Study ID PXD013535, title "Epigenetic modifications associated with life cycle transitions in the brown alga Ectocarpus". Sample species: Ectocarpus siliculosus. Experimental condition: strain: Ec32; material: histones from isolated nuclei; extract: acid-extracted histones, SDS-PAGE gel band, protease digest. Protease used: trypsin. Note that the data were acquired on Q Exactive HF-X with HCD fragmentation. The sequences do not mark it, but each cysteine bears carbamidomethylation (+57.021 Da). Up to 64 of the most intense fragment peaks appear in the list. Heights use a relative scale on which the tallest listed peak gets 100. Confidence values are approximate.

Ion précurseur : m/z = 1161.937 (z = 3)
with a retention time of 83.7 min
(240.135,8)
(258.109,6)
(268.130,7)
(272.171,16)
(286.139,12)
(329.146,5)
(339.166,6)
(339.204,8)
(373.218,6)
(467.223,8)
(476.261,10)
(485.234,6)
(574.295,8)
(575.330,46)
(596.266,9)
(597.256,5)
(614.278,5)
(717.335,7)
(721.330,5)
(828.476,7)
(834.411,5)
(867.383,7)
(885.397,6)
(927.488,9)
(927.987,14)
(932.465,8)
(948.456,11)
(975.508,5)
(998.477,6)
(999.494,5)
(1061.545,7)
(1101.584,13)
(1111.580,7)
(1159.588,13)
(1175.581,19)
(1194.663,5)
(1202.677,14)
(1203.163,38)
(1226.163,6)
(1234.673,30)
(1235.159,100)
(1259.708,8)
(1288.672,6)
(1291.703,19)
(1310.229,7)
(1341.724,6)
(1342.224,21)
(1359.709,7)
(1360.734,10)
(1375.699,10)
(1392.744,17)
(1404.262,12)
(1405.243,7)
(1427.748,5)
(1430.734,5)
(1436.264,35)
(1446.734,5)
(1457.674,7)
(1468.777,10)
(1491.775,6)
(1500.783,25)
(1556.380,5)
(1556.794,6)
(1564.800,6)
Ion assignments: y_6+ (717.335); y_16++ (927.488); y_24++ (1341.724); b_3+ +EGV (286.139); b_5+ +AQ (485.234); b_6+ +E (614.278); y_27-NH3++ (1491.775); b_3-H2O+ (268.130); b_4-H2O+ (339.166); b_5-H2O+ (467.223); b_6-H2O+ (596.266); b_6-NH3+ (597.256); b_9-H2O+ (885.397); b_10-H2O+ (998.477); y_16++ M+1 (927.987)
First choice: EGVAQESTTLPAVFTVPIRPDVVNFVHTNM(ox)AK
Certainty: 90%
Molecular formula: C155H247N41O48S
Matched intensity: 15%
Protein's organism: Ectocarpus siliculosus
Stretches of unproven order: E1-V3, A4-Q5, S7-T8, T9-V16, P17-V26, H27-K32